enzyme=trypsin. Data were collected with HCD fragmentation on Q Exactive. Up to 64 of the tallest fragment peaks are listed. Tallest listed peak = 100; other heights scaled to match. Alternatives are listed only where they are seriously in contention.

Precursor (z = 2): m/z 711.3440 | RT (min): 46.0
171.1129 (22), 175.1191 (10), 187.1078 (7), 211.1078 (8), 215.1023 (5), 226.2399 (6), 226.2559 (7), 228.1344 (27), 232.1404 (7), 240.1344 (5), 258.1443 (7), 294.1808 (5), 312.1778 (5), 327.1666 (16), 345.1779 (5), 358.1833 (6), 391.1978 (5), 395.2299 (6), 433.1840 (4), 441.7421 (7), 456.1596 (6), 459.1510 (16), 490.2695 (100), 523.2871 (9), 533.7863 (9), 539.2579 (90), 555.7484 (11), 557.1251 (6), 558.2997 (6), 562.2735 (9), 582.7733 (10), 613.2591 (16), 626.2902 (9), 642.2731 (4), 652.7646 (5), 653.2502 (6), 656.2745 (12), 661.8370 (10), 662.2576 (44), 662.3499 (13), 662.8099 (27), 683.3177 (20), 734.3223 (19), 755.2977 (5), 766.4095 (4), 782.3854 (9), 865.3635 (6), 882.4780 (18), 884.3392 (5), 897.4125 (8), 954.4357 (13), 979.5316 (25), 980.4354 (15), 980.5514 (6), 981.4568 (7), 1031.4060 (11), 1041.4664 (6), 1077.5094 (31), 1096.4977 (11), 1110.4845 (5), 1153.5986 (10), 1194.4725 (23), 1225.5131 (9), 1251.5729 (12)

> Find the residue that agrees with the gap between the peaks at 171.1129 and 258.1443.
A residue mass of 87.0320, that of serine (S), matches the observed gap of 87.0314.

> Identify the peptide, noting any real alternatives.
- AVSSPPQVTVGS[+79.9663]GR (98%)

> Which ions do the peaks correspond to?
- 175.1191: y1
- 232.1404: y2
- 456.1596: y4
- 656.2745: y6
- 1077.5094: y10
- 539.2579: y10++
- 582.7733: y11++
- 1251.5729: y12
- 626.2902: y12++
- 171.1129: b2
- 258.1443: b3
- 345.1779: b4
- 766.4095: b8
- 358.1833: y4-H3PO4
- 558.2997: y6-H3PO4
- 882.4780: y9-H3PO4
- 441.7421: y9-H3PO4++
- 979.5316: y10-H3PO4
- 490.2695: y10-H3PO4++
- 533.7863: y11-H3PO4++
- 1153.5986: y12-H3PO4
- 240.1344: b3-H2O
- 327.1666: b4-H2O
- 662.3499: parent-H3PO4++
- 187.1078: internal VS
- 228.1344: internal QV
- 523.2871: internal PPQVT

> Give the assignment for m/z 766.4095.
Peak at m/z 766.4095, assigned b8: the first 8 residues (AVSSPPQV), charge 1+.